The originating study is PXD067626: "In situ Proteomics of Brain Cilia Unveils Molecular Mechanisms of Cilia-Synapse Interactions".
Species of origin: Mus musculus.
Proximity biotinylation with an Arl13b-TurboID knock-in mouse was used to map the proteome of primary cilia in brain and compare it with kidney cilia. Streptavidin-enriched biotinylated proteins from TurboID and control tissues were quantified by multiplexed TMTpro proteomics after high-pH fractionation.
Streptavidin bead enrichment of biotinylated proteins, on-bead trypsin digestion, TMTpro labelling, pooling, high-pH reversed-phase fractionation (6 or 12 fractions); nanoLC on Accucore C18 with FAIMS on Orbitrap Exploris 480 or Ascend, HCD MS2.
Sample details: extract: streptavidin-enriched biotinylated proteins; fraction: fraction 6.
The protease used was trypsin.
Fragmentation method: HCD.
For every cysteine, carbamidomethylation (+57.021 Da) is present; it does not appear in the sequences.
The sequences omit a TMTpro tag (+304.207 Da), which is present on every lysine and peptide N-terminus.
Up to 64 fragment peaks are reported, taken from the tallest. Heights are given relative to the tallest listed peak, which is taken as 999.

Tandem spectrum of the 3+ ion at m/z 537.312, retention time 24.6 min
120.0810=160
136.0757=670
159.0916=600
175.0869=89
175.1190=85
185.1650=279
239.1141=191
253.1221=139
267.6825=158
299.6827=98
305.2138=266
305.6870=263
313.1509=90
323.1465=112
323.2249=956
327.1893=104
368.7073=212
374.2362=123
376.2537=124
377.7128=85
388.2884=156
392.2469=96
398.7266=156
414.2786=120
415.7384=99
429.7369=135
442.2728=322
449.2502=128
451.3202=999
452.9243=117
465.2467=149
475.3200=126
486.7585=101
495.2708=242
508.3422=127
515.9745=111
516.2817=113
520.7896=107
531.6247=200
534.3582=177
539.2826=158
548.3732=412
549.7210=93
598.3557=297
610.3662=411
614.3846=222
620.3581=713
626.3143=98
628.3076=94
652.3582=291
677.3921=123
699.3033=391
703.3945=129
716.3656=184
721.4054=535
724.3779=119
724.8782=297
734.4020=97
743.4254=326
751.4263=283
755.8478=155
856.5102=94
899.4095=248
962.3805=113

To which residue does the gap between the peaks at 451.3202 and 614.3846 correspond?
The residue mass of tyrosine (Y) is 163.0633, which matches the gap of 163.0644.

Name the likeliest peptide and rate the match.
{"HPNTIEYK": "99%"}

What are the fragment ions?
451.3202 = y1+; 614.3846 = y2+; 743.4254 = y3+; 856.5102 = y4+; 442.2728 = b1+; 327.1893 = b3++; 377.7128 = b4++; 368.7073 = b4-H2O++; 414.2786 = a1+; 313.1509 = int. PNT; 136.0757 = imm Y; 305.2138 = whole tag